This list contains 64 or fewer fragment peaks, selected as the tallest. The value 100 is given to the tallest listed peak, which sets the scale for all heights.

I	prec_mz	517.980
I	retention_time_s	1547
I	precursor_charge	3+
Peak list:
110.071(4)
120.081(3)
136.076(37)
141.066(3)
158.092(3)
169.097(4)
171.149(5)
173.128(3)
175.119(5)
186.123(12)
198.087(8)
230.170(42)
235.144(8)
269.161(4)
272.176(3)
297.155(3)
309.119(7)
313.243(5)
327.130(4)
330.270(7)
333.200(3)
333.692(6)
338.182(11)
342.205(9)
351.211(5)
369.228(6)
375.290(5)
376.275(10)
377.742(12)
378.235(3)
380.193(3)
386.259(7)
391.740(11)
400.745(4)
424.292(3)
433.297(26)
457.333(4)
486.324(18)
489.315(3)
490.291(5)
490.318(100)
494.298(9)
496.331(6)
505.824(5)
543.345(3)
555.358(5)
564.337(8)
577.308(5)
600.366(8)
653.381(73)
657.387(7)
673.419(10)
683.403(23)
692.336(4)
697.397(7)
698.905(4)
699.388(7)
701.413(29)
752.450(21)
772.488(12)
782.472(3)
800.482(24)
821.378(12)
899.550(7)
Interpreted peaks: y(1) 376.275, y(2) 433.297, y(3) 490.318, y(4) 653.381, y(5) 752.450, b(2) 486.324, b(3) 543.345, b(3) 2+ 272.176, b(4) 600.366, b(5) 701.413, b(5) 2+ 351.211, b(6) 800.482, b(6) 2+ 400.745, b(7) 899.550, b(5)-H2O 683.403, b(5)-H2O 2+ 342.205, b(6)-H2O 782.472, b(6)-H2O 2+ 391.740, a(1) 330.270, a(5) 673.419, a(6) 772.488, Y immonium 136.076, whole tag 230.170
Proposed peptide: K[TMT6plex]QGGTVVYGGK[TMT6plex], almost certain
Mods: a TMT 6/10/11-plex tag on K1 and a TMT 6/10/11-plex tag on K11
Elemental formula: C64[13C]8H120N16[15N]2O19
Monoisotopic mass: 1550.9186 Da
From protein: Alpha-aminoadipic semialdehyde dehydrogenase (Aldh7a1, Q9DBF1)
Residues: 390-400
Neutral mass: 1550.918 Da
Stretches of unproven order: K1-Q2

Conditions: Organism(s): Mus musculus. Tissue lysis in RIPA, acetone precipitation, trypsin digestion, TMT11plex labelling, ZIC-HILIC glycopeptide enrichment; Vanquish Neo nanoLC, Orbitrap Exploris 240, DDA stepped HCD. Sample conditions: strain: C57BL/6N; sex: male and female mixed in TMT set. The protein sample was treated with trypsin for digestion. Acquired on Orbitrap Exploris 240 with HCD.